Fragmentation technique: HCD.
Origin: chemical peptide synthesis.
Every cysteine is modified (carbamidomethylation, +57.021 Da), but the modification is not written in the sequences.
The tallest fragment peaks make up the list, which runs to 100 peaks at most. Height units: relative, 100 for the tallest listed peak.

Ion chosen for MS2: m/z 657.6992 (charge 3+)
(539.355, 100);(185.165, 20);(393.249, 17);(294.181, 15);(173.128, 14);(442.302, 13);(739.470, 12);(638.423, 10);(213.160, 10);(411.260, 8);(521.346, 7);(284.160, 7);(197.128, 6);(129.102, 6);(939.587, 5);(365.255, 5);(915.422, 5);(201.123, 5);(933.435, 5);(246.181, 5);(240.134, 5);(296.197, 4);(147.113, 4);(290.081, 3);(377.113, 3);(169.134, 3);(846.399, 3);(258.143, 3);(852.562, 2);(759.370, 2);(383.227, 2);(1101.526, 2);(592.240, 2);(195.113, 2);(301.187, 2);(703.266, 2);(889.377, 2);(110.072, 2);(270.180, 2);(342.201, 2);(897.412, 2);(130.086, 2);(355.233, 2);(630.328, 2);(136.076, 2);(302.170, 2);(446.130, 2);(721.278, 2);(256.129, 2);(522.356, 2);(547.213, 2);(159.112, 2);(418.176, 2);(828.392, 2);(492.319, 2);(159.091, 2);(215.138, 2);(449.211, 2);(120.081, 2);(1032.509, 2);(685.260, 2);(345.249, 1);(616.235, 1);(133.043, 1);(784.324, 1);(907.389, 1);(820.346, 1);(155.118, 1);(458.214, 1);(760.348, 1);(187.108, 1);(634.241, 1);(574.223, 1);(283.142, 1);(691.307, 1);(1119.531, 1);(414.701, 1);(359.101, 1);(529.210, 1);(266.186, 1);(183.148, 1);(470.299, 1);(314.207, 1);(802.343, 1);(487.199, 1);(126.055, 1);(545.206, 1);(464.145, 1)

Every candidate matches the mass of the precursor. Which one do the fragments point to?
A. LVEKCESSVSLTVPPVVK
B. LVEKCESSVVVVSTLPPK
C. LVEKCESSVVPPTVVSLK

(A)
Matched b and y ions per candidate: 20 for A, 10 for B and 10 for C.

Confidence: 0.99
Assignments: 147.113 -> y1+, 246.181 -> y2+, 345.249 -> y3+, 173.128 -> y3++, 442.302 -> y4+, 539.355 -> y5+, 270.180 -> y5++, 638.423 -> y6+, 739.470 -> y7+, 852.562 -> y8+, 939.587 -> y9+, 213.160 -> b2+, 342.201 -> b3+, 470.299 -> b4+, 630.328 -> b5+, 759.370 -> b6+, 846.399 -> b7+, 933.435 -> b8+, 1032.509 -> b9+, 1119.531 -> b10+, 129.102 -> y1-H2O+, 130.086 -> y1-NH3+, 828.392 -> b7-H2O+, 414.701 -> b7-H2O++, 915.422 -> b8-H2O+, 458.214 -> b8-H2O++, 1101.526 -> b10-H2O+, 185.165 -> a2+, 314.207 -> a3+, 159.112 -> int SV-CO, 169.134 -> int VP-CO, 187.108 -> int SV, 195.113 -> int PP, 197.128 -> int VP, 201.123 -> int SL, 215.138 -> int LT, 240.134 -> int EK-H2O, 258.143 -> int EK, 284.160 -> int SLT-H2O, 290.081 -> int CE, 294.181 -> int VPP, 296.197 -> int PVV, 302.170 -> int SLT, 359.101 -> int CES-H2O, 377.113 -> int CES, 393.249 -> int VPPV, 411.260 -> int LTVP, 418.176 -> int EKC, 464.145 -> int CESS, 133.043 -> imm. C(cam)